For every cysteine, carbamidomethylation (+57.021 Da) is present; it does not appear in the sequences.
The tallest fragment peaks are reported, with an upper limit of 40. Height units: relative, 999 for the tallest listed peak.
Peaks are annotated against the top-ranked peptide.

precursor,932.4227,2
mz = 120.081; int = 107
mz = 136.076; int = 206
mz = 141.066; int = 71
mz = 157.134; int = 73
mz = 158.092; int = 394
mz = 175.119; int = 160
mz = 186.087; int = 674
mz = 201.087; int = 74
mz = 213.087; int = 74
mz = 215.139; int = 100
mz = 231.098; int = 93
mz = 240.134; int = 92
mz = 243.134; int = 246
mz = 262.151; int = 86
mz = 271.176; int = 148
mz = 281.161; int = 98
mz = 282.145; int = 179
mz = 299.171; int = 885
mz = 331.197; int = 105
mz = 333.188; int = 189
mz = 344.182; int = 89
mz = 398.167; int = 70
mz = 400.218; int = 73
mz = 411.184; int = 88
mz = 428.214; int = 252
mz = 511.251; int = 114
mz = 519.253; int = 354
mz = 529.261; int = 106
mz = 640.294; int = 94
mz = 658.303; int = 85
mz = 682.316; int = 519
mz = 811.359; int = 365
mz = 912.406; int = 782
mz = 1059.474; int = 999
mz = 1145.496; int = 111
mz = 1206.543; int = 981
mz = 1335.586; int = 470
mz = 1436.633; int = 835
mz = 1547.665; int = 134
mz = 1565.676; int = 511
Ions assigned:
y1 +R	175.119
y2 +S	262.151
y3 +A	333.188
y5 +GE	519.253
y6 +Y	682.316
y7 +E	811.359
y8 +T	912.406
y9 +F	1059.474
y10 +F	1206.543
y11 +E	1335.586
y12 +T	1436.633
y13 +E	1565.676
b2 +NA	186.087
b3 +L	299.171
b4 +E	428.214
b5 +T	529.261
b6 +E	658.303
y13-H2O	1547.665
b3-H2O	281.161
b3-NH3	282.145
b4-NH3	411.184
b5-H2O	511.251
b6-H2O	640.294
a2	158.092
a3	271.176
a4	400.218
int(EA)	201.087
int(ET-H2O)	213.087
int(LE-CO)	215.139
int(ET)	231.098
int(LE)	243.134
int(LET)	344.182
immonium F	120.081
immonium Y	136.076
Candidate: NALETEFFTEYGEASR, 0.99
Modifications: none
Molecular formula: C82H118N20O30
Calculated mass: 1862.8323 Da
Precursor mass error: -0.8 ppm
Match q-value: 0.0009

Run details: Sample species: Nicotiana benthamiana. Sample details: material: leaf; extract: streptavidin-enriched biotinylated proteins; treatment: biotin labelling; method: Q Exactive HF, top7; pooled peak list. The protein sample was treated with trypsin for digestion. Fragment peaks have been charge-reduced to 1+ wherever their charge could be determined.